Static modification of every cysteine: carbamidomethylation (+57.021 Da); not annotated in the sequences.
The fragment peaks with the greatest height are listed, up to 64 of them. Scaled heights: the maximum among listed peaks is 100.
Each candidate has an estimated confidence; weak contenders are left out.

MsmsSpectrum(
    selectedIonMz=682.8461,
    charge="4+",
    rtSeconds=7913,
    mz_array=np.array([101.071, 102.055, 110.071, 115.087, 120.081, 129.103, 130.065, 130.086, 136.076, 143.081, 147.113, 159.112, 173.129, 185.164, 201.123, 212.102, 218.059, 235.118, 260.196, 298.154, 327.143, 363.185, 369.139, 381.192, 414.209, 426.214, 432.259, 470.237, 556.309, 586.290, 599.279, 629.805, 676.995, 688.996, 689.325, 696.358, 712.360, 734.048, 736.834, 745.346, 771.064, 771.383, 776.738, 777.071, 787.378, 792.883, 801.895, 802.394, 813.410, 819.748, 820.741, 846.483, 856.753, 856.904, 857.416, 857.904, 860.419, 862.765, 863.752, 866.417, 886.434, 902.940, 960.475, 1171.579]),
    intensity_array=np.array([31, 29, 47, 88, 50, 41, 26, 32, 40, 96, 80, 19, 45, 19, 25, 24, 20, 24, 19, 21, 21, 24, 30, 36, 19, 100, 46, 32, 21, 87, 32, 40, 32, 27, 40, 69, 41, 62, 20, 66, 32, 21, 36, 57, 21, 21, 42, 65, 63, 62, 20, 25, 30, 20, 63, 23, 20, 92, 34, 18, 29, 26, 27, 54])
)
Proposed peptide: AAEEQLSARGMDASLSHQSLVALSEK (probable, 90%)
Precursor mass error: +2.0 ppm; Explained intensity: 38%; Backbone bonds with an ion: 10 of 25; Source protein: HAUS augmin-like complex subunit 1 (HAUS1, Q96CS2); Organism: Homo sapiens; Measured neutral mass: 2727.355 Da; Order not shown by the fragments: S7-S16, H17-Q18, S19-L23, S24-E25
Marked peaks:
m/z 101.071: immonium Q
m/z 102.055: immonium E
m/z 110.071: immonium H
m/z 115.087: a2
m/z 129.103: y1-H2O
m/z 130.086: y1-NH3
m/z 143.081: b2
m/z 147.113: y1
m/z 363.185: y3
m/z 470.237: b9-NH3^2
m/z 556.309: y10^2
m/z 696.358: y20^3
m/z 734.048: y21^3
m/z 776.738: y22^3
m/z 777.071: y22^3+i
m/z 819.748: y23^3
m/z 846.483: y8
m/z 862.765: y24^3
m/z 886.434: y25^3

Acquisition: Sample: Homo sapiens. Experimental condition: material: colorectal tissue, microdissected cells (FFPE); clinical group: adenoma. The peptides come from proteins digested with trypsin. MS/MS fragmentation: HCD.